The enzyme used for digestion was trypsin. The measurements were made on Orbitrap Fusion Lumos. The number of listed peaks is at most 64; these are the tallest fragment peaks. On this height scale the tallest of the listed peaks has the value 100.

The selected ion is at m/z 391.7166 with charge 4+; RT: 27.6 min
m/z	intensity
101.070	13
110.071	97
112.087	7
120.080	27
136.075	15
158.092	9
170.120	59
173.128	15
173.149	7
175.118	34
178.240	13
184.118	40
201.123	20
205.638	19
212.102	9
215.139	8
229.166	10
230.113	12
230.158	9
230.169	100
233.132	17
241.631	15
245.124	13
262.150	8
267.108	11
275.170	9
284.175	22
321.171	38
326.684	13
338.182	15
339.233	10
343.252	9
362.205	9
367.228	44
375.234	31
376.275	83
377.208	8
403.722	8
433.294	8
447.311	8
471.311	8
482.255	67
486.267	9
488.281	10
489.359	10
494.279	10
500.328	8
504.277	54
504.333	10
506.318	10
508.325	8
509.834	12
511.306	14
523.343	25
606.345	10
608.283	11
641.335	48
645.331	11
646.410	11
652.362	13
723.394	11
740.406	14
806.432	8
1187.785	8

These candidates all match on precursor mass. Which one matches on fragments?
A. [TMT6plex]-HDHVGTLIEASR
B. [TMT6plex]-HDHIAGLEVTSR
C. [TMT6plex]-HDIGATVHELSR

(C)
Matched b and y ions by option: 6 for A, 6 for B and 15 for C.

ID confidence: 99%
Peak assignments:
whole tag: 230.169
imm. H: 110.071
b2: 482.255
y4: 504.277
y5: 641.335
b1: 367.228
b1^2: 184.118
y5^2: 321.171
y1: 175.118
y3: 375.234
internal TV: 201.123
b2^2: 241.631
internal TVH: 338.182
internal TV-CO: 173.128
y6: 740.406
b4: 652.362
y2-NH3: 245.124
b4^2: 326.684
internal GAT: 230.113
b5: 723.394
internal HE: 267.108
a1: 339.233
internal GAT-H2O: 212.102
y1-NH3: 158.092
y4-H2O: 486.267
b5^2: 362.205
b6-H2O^2: 403.722
y2: 262.150
b6-H2O: 806.432
imm. R-NH3: 112.087